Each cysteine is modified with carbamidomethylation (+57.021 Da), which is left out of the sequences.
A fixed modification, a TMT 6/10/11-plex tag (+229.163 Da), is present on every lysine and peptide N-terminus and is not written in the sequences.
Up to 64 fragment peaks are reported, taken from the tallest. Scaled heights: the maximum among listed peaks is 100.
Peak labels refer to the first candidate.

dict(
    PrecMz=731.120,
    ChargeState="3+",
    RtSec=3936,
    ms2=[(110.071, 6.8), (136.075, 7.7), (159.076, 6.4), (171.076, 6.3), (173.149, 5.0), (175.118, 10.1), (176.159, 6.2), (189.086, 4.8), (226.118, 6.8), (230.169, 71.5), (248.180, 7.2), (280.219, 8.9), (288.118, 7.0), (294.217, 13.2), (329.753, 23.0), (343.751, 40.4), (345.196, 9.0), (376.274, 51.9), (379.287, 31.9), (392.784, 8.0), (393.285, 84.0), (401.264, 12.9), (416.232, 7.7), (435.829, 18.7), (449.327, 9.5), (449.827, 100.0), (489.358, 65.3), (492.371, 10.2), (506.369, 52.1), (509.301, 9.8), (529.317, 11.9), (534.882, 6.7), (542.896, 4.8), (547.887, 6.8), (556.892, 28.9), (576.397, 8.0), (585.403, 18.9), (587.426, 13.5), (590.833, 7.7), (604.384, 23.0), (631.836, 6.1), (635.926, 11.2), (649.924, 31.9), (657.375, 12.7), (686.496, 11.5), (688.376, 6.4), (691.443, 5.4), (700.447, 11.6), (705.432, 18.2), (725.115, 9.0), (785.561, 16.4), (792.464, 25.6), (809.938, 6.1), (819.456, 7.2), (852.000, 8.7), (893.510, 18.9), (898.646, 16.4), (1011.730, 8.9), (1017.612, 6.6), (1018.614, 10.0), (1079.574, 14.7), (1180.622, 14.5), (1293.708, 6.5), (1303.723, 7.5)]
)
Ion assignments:
ion	m/z
TG internal	159.076
TS-H2O internal	171.076
TS internal	189.086
cleaved tag	230.169
TGE internal	288.118
b1^2	294.217
b2^2	343.751
y1	376.274
b3^2	393.285
b4^2	449.827
y2	489.358
b5^2	506.369
b6-H2O^2	547.887
b6^2	556.892
b7-H2O^2	576.397
b7^2	585.403
b1	587.426
y3	604.384
b8^2	649.924
b2	686.496
b9-H2O^2	691.443
b9^2	700.447
y4	705.432
prec-H2O^3	725.115
b3	785.561
y5	792.464
b12^2	852.000
y6	893.510
b4	898.646
b5	1011.730
y8	1079.574
y9	1180.622
y10	1293.708
Call: KVVLLTGETSTDLK, 0.99
Bonds covered: 13 of 13
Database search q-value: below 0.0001
Source protein: U5 small nuclear ribonucleoprotein 200 kDa helicase (Snrnp200, Q6P4T2)
Residues: 1404-1417
Protein's organism: Mus musculus
Neutral mass: 2190.338 Da
Residues whose order the peaks leave open: none

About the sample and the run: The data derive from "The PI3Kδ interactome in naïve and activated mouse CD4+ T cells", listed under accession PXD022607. The sample was sourced from Mus musculus. Experimental condition: material: CD4+ T cell blasts; extract: streptavidin affinity purification; mixed: p110δ-AviTag vs control pull-down, unstimulated vs TCR-stimulated. Protein cleavage by trypsin. Instrument = Q Exactive Plus; fragmentation = HCD.